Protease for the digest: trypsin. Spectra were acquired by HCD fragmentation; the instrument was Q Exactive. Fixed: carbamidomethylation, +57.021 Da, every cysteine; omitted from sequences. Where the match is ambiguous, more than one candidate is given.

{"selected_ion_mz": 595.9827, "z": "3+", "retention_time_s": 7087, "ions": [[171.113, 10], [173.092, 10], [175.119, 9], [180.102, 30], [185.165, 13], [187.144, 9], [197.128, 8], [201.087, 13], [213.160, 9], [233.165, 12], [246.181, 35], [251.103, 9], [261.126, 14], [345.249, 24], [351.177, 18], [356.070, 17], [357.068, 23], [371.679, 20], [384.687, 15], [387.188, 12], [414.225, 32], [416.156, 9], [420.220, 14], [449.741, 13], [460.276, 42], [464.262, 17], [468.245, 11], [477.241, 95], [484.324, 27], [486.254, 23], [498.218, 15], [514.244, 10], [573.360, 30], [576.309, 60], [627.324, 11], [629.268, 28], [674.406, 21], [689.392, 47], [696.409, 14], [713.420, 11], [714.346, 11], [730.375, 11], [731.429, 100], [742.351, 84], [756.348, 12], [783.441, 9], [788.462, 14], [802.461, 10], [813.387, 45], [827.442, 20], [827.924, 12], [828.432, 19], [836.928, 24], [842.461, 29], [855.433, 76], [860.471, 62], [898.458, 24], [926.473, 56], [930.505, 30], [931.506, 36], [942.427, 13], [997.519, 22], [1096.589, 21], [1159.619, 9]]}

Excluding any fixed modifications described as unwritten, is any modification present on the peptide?
No reportable modification.

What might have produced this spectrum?
IGGVHYDLAEGTLDVVK (99%)

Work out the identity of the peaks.
171.113 -> b2; 173.092 -> int AE-CO; 201.087 -> int AE; 246.181 -> y2; 345.249 -> y3; 351.177 -> int GGVH; 371.679 -> b7(2+); 387.188 -> int GTLD; 416.156 -> int HYD; 460.276 -> y4; 464.262 -> b5; 573.360 -> y5; 627.324 -> b6; 674.406 -> y6; 713.420 -> y7-H2O; 730.375 -> y13(2+); 731.429 -> y7; 742.351 -> b7; 827.442 -> a8; 827.924 -> y16-H2O(2+); 828.432 -> y16-H2O(2+) isotope; 836.928 -> y16(2+); 842.461 -> y8-H2O; 855.433 -> b8; 860.471 -> y8; 926.473 -> b9; 931.506 -> y9; 1159.619 -> y11

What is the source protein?
NADH-quinone oxidoreductase subunit C/D 2 (nuoC2, O67335), residues 348 to 364.

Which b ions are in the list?
b2, b5, b6, b7, b8 and b9.